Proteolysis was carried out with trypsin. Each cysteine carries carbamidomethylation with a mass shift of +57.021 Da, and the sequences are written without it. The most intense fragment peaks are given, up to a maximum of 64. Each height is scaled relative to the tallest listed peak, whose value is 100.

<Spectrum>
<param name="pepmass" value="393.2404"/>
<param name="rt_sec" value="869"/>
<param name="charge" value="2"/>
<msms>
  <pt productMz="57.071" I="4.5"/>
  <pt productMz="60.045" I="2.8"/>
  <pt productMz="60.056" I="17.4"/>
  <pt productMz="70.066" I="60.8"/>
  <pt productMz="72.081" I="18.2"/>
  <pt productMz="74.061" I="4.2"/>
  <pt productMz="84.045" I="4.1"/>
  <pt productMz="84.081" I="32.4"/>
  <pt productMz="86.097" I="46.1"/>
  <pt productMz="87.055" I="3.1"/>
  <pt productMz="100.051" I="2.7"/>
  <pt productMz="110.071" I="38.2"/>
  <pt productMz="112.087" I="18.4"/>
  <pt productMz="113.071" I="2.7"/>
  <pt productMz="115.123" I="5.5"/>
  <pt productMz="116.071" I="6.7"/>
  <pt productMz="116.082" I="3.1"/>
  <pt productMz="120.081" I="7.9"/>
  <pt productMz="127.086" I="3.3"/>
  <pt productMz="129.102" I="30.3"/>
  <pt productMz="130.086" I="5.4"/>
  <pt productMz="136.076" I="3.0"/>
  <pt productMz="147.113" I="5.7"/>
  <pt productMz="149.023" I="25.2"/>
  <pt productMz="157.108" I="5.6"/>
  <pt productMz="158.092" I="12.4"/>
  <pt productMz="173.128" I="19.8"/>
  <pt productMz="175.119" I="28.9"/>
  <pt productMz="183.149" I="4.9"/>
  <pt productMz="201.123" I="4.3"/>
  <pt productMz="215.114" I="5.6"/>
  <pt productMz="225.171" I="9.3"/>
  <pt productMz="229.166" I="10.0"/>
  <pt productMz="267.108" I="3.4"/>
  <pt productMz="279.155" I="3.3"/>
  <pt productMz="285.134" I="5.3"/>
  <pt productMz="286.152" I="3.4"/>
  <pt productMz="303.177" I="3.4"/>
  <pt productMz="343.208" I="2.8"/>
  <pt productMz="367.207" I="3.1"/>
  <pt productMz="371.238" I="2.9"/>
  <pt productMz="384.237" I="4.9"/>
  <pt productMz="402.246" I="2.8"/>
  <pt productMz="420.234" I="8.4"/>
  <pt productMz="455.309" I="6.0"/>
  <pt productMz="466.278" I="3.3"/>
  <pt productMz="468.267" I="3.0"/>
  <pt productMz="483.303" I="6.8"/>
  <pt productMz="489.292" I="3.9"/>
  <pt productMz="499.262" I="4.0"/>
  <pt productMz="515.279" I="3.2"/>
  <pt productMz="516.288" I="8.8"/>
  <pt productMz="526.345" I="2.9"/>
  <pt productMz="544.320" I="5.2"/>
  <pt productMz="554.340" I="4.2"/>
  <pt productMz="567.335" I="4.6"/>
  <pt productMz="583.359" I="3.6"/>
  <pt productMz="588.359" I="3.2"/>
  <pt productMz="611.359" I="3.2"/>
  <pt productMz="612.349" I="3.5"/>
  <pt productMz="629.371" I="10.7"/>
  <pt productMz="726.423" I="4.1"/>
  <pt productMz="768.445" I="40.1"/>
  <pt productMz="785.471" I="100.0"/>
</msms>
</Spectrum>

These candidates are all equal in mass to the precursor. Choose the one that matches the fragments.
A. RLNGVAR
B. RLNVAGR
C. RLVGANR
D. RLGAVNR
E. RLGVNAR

B
Matching the b and y ions to the spectrum gives 6 for A, 9 for B, 4 for C, 4 for D and 4 for E.

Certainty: 99%
Matched peaks:
ion	m/z
p	785.471
immonium L/I	86.097
y1	175.119
immonium R-NH3	112.087
immonium V	72.081
y1-NH3	158.092
y6	629.371
y5	516.288
b4	483.303
a4	455.309
y1-H2O	157.108
y2-NH3	215.114
b3	384.237
b5	554.340
y5-NH3	499.262
y6-NH3	612.349
y3-NH3	286.152
y3	303.177
b4-NH3	466.278
b6	611.359
b3-NH3	367.207
immonium N	87.055
a5	526.345
y4	402.246